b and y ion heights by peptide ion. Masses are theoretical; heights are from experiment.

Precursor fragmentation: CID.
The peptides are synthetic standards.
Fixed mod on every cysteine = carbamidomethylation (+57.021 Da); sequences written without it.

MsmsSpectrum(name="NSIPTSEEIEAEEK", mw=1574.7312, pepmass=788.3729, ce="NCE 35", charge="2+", mz=np.array([315.166, 476.235, 605.278, 631.293, 687.835, 718.362, 847.404, 976.447, 1063.479, 1100.511, 1164.527, 1261.579, 1374.663]), intensity=np.array([20, 2, 2, 40, 16, 2, 2, 2, 3, 1, 1, 100, 2]), ion=["b3+", "y4+", "y5+", "y11++", "y12++", "y6+", "y7+", "y8+", "y9+", "b10+", "y10+", "y11+", "y12+"])

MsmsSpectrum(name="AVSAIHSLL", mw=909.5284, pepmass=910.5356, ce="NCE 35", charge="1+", mz=np.array([329.182, 442.266, 469.277, 579.325, 582.361, 653.398, 666.357, 740.430, 779.441]), intensity=np.array([2, 4, 30, 41, 7, 3, 53, 11, 100]), ion=["b4+", "b5+", "y4+", "b6+", "y5+", "y6+", "b7+", "y7+", "b8+"])

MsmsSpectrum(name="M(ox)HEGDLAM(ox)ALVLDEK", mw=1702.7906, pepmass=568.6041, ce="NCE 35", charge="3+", mz=np.array([276.155, 285.102, 302.171, 350.142, 358.713, 385.661, 391.182, 394.232, 414.144, 459.178, 467.749, 494.697, 503.268, 504.266, 551.239, 559.810, 586.193, 600.773, 603.335, 657.315, 699.277, 710.355, 714.828, 716.419, 770.314, 779.350, 787.456, 917.349, 934.491, 988.386, 1101.470]), intensity=np.array([9, 1, 4, 2, 3, 13, 32, 8, 1, 53, 37, 44, 11, 39, 100, 8, 10, 67, 67, 47, 10, 3, 16, 34, 21, 11, 30, 5, 13, 7, 2]), ion=["y2+", "b2+", "y5++", "b6++", "y6++", "b7++", "y3+", "y7++", "b3+", "b8++", "y8++", "b9++", "y9++", "y4+", "b10++", "y10++", "b5+", "b11++", "y5+", "b12++", "b6+", "y13++", "b13++", "y6+", "b7+", "b14++", "y7+", "b8+", "y8+", "b9+", "b10+"])

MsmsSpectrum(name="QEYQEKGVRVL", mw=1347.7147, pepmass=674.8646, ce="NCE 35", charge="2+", mz=np.array([258.108, 387.271, 403.688, 421.172, 464.782, 486.340, 543.361, 546.314, 549.230, 559.783, 609.317, 610.835, 800.499, 806.368, 863.389, 928.557, 962.458, 1091.621]), intensity=np.array([9, 53, 7, 12, 2, 11, 100, 60, 4, 14, 47, 21, 19, 4, 4, 12, 7, 16]), ion=["b2+", "y3+", "b6++", "b3+", "y8++", "y4+", "y5+", "y9++", "b4+", "b9++", "b10++", "y10++", "y7+", "b6+", "b7+", "y8+", "b8+", "y9+"])

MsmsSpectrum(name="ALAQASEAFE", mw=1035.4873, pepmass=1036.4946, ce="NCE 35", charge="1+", mz=np.array([384.224, 455.261, 542.293, 582.241, 653.278, 671.336, 742.373, 781.336, 852.373, 889.441]), intensity=np.array([2, 6, 4, 3, 25, 21, 52, 9, 10, 100]), ion=["b4+", "b5+", "b6+", "y5+", "y6+", "b7+", "b8+", "y7+", "y8+", "b9+"])

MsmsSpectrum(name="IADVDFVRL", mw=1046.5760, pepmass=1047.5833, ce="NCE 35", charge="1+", mz=np.array([387.271, 534.340, 649.367, 661.319, 748.435, 760.388, 863.462, 916.489, 934.499]), intensity=np.array([2, 55, 3, 3, 100, 2, 8, 22, 67]), ion=["y3+", "y4+", "y5+", "b6+", "y6+", "b7+", "y7+", "b8+", "y8+"])

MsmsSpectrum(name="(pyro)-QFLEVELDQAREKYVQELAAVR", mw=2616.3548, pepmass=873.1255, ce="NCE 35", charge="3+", mz=np.array([274.187, 345.224, 372.192, 416.262, 443.261, 501.234, 524.793, 529.346, 588.840, 600.303, 653.362, 656.830, 658.388, 721.352, 729.345, 731.412, 766.931, 785.399, 786.447, 830.960, 842.429, 885.515, 888.474, 916.465, 945.016, 957.456, 980.494, 1009.537, 1045.016, 1048.579, 1059.071, 1085.515, 1101.557, 1123.592, 1137.076, 1156.552, 1172.595, 1176.674, 1180.134, 1222.129, 1305.716, 1312.653, 1441.696, 1569.791]), intensity=np.array([1, 4, 22, 8, 1, 33, 3, 16, 6, 21, 3, 2, 22, 2, 17, 11, 13, 2, 41, 63, 10, 38, 32, 11, 88, 3, 5, 80, 4, 45, 100, 1, 6, 34, 2, 6, 4, 4, 3, 8, 3, 6, 10, 6]), ion=["y2+", "y3+", "b3+", "y4+", "y8++", "b4+", "y9++", "y5+", "y10++", "b5+", "y11++", "b11++", "y6+", "b12++", "b6+", "y12++", "y13++", "b13++", "y7+", "y14++", "b7+", "y8+", "y15++", "b15++", "y16++", "b8+", "b16++", "y17++", "b17++", "y9+", "y18++", "b9+", "b18++", "y19++", "b19++", "b10+", "b20++", "y10+", "y20++", "b21++", "y11+", "b11+", "b12+", "b13+"])

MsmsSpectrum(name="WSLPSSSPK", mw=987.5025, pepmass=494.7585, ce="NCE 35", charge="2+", mz=np.array([244.166, 274.119, 301.661, 331.198, 358.203, 387.203, 418.230, 505.262, 602.314, 715.398, 745.352, 802.430, 842.404]), intensity=np.array([8, 21, 10, 8, 7, 7, 2, 3, 100, 58, 1, 18, 2]), ion=["y2+", "b2+", "y6++", "y3+", "y7++", "b3+", "y4+", "y5+", "y6+", "y7+", "b7+", "y8+", "b8+"])

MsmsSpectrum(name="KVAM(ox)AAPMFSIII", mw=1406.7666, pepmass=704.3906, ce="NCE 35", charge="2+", mz=np.array([245.186, 446.243, 482.243, 517.280, 525.759, 582.301, 588.317, 638.843, 816.411, 820.464, 963.479, 1050.511, 1163.595]), intensity=np.array([7, 1, 1, 4, 3, 81, 16, 100, 2, 7, 3, 4, 16]), ion=["y2+", "b4+", "b9++", "b5+", "b10++", "b11++", "b6+", "b12++", "b8+", "y7+", "b9+", "b10+", "b11+"])